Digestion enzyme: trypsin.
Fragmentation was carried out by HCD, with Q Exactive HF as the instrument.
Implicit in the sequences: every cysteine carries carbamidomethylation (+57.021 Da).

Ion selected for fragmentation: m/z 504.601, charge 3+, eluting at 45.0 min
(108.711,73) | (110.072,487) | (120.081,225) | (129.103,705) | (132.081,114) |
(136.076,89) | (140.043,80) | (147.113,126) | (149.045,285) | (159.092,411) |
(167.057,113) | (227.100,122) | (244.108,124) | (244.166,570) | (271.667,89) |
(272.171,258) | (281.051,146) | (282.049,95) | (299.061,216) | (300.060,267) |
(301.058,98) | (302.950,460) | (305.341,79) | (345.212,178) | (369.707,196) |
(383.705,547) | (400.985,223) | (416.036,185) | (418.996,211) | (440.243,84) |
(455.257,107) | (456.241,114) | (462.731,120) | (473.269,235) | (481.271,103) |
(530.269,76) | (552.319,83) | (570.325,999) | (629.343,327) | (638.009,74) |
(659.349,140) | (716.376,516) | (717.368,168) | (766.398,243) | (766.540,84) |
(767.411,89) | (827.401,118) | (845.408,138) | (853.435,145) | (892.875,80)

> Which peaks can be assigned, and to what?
[(147.113, "y1"), (244.166, "y2"), (345.212, "y3"), (473.269, "y4"), (659.349, "y5"), (716.376, "y6"), (845.408, "y7"), (570.325, "b6"), (853.435, "b9"), (129.103, "y1-H2O"), (455.257, "y4-H2O"), (456.241, "y4-NH3"), (827.401, "y7-H2O"), (462.731, "y8-H2O(2+)"), (481.271, "b5-H2O"), (552.319, "b6-H2O"), (159.092, "immonium W")]

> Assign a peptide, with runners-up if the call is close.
{"AGLKEAPEGWQTPK": "confident, 99%"}

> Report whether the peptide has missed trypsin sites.
The sequence shows 1: after K4.

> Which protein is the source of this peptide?
Small ribosomal subunit protein mS38 (AURKAIP1, Q9NWT8), residues 180 to 193.

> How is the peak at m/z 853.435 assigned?
The signal at m/z 853.435 is annotated b9: the first 9 residues (AGLKEAPEG), charge 1+.

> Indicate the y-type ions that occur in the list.
y1, y2, y3, y4, y5, y6 and y7.